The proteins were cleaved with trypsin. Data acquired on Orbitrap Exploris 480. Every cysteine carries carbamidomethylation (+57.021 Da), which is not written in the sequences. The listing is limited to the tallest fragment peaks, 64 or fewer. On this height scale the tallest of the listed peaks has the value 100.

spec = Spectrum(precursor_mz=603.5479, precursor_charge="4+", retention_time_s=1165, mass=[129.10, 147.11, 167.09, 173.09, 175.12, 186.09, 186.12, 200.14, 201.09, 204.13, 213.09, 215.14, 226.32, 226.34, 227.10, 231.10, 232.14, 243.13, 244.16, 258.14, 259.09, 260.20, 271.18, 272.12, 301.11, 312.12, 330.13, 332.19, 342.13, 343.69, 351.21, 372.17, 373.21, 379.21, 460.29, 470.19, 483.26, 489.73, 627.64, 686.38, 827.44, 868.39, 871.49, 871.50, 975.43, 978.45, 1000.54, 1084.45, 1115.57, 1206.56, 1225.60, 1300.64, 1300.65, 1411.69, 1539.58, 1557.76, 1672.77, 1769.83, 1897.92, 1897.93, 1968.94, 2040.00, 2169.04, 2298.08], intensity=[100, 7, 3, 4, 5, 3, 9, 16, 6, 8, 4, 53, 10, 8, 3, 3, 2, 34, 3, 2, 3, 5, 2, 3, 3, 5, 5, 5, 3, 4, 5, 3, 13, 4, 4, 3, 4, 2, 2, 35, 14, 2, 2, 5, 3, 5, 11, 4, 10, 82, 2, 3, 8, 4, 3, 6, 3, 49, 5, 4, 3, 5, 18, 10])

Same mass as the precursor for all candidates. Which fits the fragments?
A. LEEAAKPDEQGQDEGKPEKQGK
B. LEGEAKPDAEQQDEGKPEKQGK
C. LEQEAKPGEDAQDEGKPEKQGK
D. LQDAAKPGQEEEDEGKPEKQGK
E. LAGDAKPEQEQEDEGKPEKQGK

Choice A (LEEAAKPDEQGQDEGKPEKQGK). Count of matched b and y ions: 19 for A, 12 for B, 12 for C, 10 for D and 10 for E.

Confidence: 99%
Annotation:
129.10,y1-H2O
215.14,a2
1769.83,y16
686.38,y6
243.13,b2
2169.04,y20
200.14,int. AK
1000.54,y9
1115.57,y10
2298.08,y21
186.12,y2-H2O
204.13,y2
1300.65,y12
147.11,y1
1557.76,y14
201.09,int. EA
332.19,y3
312.12,int. EEA-H2O
871.50,y8
330.13,int. EEA
1897.92,y17
2040.00,y19
213.09,int. PD
460.29,y4
1411.69,y13-NH3
483.26,int. PEKQ
173.09,int. EA-CO
343.69,y6++
272.12,int. EAA
372.17,b3
186.09,int. QG
342.13,int. PDE
259.09,int. EE
1672.77,y15
231.10,int. EE-CO
227.10,int. PE
470.19,int. PDEQ
301.11,int. GQD
271.18,int. AAK
258.14,int. EK